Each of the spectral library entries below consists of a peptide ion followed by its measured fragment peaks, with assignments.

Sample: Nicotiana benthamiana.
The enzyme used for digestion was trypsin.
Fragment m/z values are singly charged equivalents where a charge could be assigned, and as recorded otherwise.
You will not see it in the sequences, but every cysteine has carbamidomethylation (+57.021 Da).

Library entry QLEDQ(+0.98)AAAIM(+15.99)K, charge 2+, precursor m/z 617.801
101.071 [4][a1] 102.055 [5][imm. E] 110.071 [3] 120.081 [5] 129.102 [14][y1-18] 130.086 [4][y1-17] 136.076 [7] 141.102 [3] 147.113 [10][y1] 157.097 [3]
173.129 [5] 175.119 [16] 185.092 [4] 187.144 [3] 193.082 [4] 195.088 [4] 196.145 [3] 197.129 [9] 201.123 [6] 214.155 [9][a2]
215.139 [4] 224.140 [3][b2-18] 225.124 [6][b2-17] 227.139 [23] 229.118 [3] 242.150 [5][b2] 245.076 [4] 255.134 [61] 258.145 [7] 260.197 [5]
271.174 [3] 294.144 [11] 319.161 [11] 345.177 [6] 358.161 [9] 363.187 [11] 368.218 [13] 386.203 [5] 407.232 [4][y3] 413.204 [4]
414.206 [9] 425.239 [9] 433.249 [4] 478.269 [5][y4] 512.268 [4] 549.307 [7][y5] 599.318 [7] 600.355 [3] 620.343 [4][y6] 642.356 [16]
749.385 [3][y7] 800.413 [3][y8-64] 810.363 [6][b8-18] 864.411 [6][y8] 867.470 [5] 923.443 [4][b9-18] 929.453 [4][y9-64] 936.491 [12] 993.456 [9][y9] 1016.601 [7]
1066.545 [8] 1152.589 [13] 1216.582 [18] 1235.645 [100]
ID confidence: almost certain, 99%